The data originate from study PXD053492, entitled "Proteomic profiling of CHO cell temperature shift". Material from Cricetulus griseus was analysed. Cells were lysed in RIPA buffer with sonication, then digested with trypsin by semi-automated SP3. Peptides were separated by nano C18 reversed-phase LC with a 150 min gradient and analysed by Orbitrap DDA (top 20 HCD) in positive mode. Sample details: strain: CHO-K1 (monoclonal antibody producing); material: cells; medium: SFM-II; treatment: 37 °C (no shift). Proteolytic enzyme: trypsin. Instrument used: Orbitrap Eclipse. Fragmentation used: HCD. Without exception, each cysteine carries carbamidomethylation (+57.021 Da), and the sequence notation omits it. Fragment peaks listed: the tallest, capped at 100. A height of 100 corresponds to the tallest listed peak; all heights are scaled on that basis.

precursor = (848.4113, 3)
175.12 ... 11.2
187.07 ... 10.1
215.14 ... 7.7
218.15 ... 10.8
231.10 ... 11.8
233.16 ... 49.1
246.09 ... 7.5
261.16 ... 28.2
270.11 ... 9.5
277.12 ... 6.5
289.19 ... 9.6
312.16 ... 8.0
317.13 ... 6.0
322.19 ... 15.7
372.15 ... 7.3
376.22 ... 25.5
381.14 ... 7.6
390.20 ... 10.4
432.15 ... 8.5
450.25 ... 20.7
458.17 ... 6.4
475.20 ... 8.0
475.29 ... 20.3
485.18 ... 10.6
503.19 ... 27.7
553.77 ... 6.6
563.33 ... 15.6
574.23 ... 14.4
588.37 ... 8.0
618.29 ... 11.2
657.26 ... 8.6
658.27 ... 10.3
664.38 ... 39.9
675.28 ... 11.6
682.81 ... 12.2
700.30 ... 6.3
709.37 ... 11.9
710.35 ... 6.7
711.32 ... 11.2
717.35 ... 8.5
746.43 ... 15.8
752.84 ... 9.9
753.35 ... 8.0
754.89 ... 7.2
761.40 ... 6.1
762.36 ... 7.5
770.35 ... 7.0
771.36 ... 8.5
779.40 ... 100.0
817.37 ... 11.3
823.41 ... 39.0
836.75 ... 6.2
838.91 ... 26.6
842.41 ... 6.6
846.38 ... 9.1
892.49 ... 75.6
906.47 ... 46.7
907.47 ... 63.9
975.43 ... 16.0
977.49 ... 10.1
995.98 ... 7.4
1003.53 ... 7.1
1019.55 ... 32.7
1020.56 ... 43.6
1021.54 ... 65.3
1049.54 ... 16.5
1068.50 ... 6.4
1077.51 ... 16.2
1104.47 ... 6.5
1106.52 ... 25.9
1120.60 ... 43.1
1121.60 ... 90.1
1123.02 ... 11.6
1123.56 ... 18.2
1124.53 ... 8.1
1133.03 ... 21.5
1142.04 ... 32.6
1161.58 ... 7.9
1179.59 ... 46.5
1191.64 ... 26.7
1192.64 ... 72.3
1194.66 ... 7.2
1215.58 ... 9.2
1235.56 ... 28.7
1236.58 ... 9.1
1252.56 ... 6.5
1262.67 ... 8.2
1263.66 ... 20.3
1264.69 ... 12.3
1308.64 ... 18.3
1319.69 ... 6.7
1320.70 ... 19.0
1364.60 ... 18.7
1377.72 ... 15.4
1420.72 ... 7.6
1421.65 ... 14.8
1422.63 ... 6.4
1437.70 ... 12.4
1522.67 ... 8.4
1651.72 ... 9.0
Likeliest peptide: LFEYRNPGEEEGTEIDTLQFR
P(correct): 90%
Mods: none
Calculated mass: 2542.1976 Da
Backbone bonds with an ion: 19 of 20
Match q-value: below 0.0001
Neutral mass: 2542.212 Da
Stretches of unproven order: P7-G8
Labelled peaks: y(6) 779.40, y(7) 892.49, y(8) 1021.54, a(2) 233.16, y(10) 1179.59, y(5) 664.38, b(6) 823.41, y(19)++ 1142.04, b(10) 1235.56, b(2) 261.16, b(9) 1106.52, y(19)-H2O++ 1133.03, y(3) 450.25, b(11) 1364.60, y(11) 1308.64, y(18)++ 1077.51, y(2) 322.19, y(4) 563.33, b(12) 1421.65, y(12) 1437.70, b(11)++ 682.81, b(5) 709.37, int(TE) 231.10, b(14)-H2O++ 817.37, y(1) 175.12, b(10)++ 618.29, b(12)++ 711.32, b(3) 390.20, int(GE) 187.07, b(8) 977.49, b(13)-H2O++ 752.84, y(20)++ 1215.58, b(14) 1651.72, b(13) 1522.67, y(10)-H2O 1161.58, int(TL) 215.14, y(17)++ 995.98, y(8)-H2O 1003.53, y(12)-H2O++ 710.35, b(9)++ 553.77, prec-H2O+++ 842.41, int(FE) 277.12, y(18)-H2O++ 1068.50, y(6)-H2O 761.40